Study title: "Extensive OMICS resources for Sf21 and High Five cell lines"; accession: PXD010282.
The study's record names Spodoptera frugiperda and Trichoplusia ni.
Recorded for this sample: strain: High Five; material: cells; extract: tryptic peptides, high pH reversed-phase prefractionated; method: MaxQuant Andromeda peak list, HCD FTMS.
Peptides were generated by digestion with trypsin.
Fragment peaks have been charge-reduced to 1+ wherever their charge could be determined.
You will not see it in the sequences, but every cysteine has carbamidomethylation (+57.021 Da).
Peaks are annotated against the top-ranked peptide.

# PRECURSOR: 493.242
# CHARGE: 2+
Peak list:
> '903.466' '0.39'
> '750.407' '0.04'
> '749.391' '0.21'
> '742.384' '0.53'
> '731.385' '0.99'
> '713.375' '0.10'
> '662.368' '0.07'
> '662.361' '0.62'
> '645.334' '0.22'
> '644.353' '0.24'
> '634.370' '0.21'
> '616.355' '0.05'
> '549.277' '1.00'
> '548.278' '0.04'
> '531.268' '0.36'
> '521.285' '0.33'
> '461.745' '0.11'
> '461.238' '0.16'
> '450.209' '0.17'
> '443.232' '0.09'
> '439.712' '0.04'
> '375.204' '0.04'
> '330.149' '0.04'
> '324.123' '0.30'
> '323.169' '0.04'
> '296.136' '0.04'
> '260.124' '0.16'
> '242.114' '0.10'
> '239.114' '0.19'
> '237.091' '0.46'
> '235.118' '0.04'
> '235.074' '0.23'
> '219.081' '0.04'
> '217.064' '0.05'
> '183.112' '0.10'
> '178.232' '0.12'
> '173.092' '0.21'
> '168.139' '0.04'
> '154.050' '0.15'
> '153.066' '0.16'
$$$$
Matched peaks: 237.091 = y2, 324.123 = y3, 239.114 = b2, 296.136 = b3, 450.209 = b5, 549.277 = b6, 662.361 = b7, 749.391 = b8, 375.204 = b8²⁺, 173.092 = y2-CH4SO, 219.081 = y2-H2O, 260.124 = y3-CH4SO, 531.268 = b6-H2O, 644.353 = b7-H2O, 731.385 = b8-H2O, 439.712 = b9-H2O²⁺, 521.285 = a6, 634.370 = a7, 217.064 = int SM(ox)-H2O, 235.074 = int SM(ox)
Suggested sequence: HTGPGVLSM(ox)A, firm
Molecular formula: C41H68N12O14S; Monoisotopic mass: 984.4699 Da; Observed mass: 984.469 Da; Cleavage: one end was not made by the enzyme